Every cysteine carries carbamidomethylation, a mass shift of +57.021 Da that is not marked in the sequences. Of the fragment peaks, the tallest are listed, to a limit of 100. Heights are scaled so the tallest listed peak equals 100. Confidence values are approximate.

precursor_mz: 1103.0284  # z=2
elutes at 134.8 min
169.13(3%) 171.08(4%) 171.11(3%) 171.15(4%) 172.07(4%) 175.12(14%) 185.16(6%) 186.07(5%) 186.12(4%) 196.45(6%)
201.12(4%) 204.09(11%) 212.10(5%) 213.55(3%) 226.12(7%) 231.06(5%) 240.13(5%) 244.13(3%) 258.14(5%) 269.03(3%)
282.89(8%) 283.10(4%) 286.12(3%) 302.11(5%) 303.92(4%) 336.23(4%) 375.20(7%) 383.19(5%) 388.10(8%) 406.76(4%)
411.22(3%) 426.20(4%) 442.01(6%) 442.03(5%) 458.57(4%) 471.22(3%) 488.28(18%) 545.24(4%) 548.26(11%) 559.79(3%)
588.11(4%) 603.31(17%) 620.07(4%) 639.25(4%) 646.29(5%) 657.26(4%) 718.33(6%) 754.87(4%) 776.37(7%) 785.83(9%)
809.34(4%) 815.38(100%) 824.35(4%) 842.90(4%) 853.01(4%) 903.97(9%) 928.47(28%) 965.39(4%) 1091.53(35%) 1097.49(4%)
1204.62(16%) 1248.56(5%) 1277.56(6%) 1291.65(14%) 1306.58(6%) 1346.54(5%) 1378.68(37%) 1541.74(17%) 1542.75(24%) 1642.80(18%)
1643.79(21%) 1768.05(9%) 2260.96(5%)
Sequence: GSLSSMTYSSLYIPDDIAER 0.90
Modified residues: none | Error: +5.2 ppm | Intensity explained: 63% | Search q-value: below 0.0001 | Protein match: Arachidonate 15-lipoxygenase type B (LOC115591227, A0A671X1D3) | Taxon: Sparus aurata | Observed mass: 2204.042 Da
Ions assigned:
y1 175.12
internal-SL 201.12
internal-DD 231.06
b3-H2O 240.13
b3 258.14
y3 375.20
y4 488.28
b6-H2O 545.24
y5 603.31
b7-H2O 646.29
y6 718.33
b8-H2O 809.34
y7 815.38
y8 928.47
y9 1091.53
y10 1204.62
b12 1277.56
y11 1291.65
y12 1378.68
y13 1541.74
y13 isotope 1542.75
y14 1642.80
y14 isotope 1643.79

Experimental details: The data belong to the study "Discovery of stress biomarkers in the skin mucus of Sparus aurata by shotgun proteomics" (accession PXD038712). The biological source of the sample is Sparus aurata. Skin mucus diluted, solubilised with DTT/EDTA buffer, cleaned up with a 2D clean-up kit, SP3 preparation, trypsin/LysC digestion; nanoLC C18 (50 cm) on Q Exactive, positive DDA top-10 HCD. Sample conditions: material: skin mucus; treatment: hypoxia. Digestion was done with trypsin. Source instrument: Q Exactive.